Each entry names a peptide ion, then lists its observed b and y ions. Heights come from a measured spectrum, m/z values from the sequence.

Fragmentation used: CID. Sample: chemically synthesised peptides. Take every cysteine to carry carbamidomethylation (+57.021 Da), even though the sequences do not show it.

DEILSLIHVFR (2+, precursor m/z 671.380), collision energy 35
245.077	28	b2
322.187	18	y2
336.203	1	y5(2+)
358.161	37	b3
392.745	2	y6(2+)
421.256	23	y3
436.261	10	y7(2+)
461.256	1	b8(2+)
471.245	12	b4
492.803	31	y8(2+)
549.345	40	y9(2+)
558.277	92	b5
558.315	92	y4
584.324	1	b10(2+)
613.866	11	y10(2+)
784.445	44	b7
784.483	44	y6
871.515	100	y7
921.504	16	b8
984.599	48	y8
1020.572	21	b9
1097.683	4	y9
1167.641	8	b10

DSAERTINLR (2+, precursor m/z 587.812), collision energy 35
175.119	3	y1
203.066	1	b2
274.103	1	b3
288.203	2	y2
330.651	1	b6(2+)
386.743	11	y6(2+)
387.193	11	b7(2+)
402.246	4	y3
403.146	1	b4
444.215	1	b8(2+)
451.264	1	y7(2+)
515.330	5	y4
530.299	100	y9(2+)
559.247	5	b5
616.378	7	y5
660.295	1	b6
772.479	1	y6
773.379	3	b7
887.422	3	b8
901.521	1	y7
972.559	3	y8
1000.506	7	b9
1059.591	1	y9

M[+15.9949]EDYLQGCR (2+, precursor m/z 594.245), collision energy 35
175.119	2	y1
277.085	12	b2
317.160	1	y5(2+)
335.150	7	y2
392.112	100	b3
392.171	100	y3
398.692	1	y6(2+)
456.206	1	y7(2+)
520.230	66	y4
555.176	23	b4
633.314	40	y5
668.260	27	b5
796.318	59	b6
796.377	59	y6
853.340	3	b7
911.404	43	y7
1013.370	5	b8
1040.447	8	y8

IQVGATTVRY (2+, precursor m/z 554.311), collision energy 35
182.081	1	y1
242.150	53	b2
320.177	1	y5(2+)
338.182	9	y2
341.218	20	b3
355.695	1	y6(2+)
384.206	1	y7(2+)
398.240	3	b4
433.740	2	y8(2+)
437.251	5	y3
463.775	31	b9(2+)
469.277	6	b5
497.769	7	y9(2+)
538.298	8	y4
570.325	3	b6
639.346	19	y5
671.372	2	b7
710.383	8	y6
767.405	59	y7
770.441	3	b8
866.473	100	y8
926.542	2	b9
994.532	1	y9